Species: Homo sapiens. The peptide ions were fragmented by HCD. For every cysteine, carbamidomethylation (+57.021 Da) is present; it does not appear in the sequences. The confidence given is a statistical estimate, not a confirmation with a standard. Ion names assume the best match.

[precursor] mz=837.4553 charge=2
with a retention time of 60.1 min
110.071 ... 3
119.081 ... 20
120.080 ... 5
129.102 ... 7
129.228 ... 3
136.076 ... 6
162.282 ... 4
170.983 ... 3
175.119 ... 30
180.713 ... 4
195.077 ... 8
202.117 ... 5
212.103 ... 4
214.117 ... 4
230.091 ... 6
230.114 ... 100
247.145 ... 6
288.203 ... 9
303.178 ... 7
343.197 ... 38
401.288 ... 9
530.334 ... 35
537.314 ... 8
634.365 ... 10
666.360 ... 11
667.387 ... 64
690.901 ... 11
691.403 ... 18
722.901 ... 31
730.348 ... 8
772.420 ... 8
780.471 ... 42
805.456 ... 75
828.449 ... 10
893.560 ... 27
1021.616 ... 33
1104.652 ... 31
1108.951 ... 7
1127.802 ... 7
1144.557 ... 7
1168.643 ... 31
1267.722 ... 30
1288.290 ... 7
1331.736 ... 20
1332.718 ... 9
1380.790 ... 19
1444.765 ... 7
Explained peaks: 230.11 b2 | 805.46 parent-CH4SO++ | 667.39 y5 | 780.47 y6 | 343.20 b3 | 530.33 y4 | 1021.62 y8 | 722.90 y11++ | 1104.65 y9-CH4SO | 1168.64 y9 | 1267.72 y10-CH4SO | 175.12 y1 | 893.56 y7 | 691.40 y11-CH4SO++ 13C | 666.36 y10++ | 690.90 y11-CH4SO++ | 828.45 parent-H2O++ | 634.37 y10-CH4SO++ | 288.20 y2 | 401.29 y3 | 136.08 Imm-Y | 202.12 a2 | 212.10 b2-H2O | 110.07 Imm-H
Candidate: TQLYM(ox)QLLHEIIR, probability 99%
Monoisotopic mass: 1672.8971 Da | Error: -0.6 ppm | Bond coverage: 11 of 12 | Neutral mass: 1672.896 Da | Residues whose order the peaks leave open: T1-Q2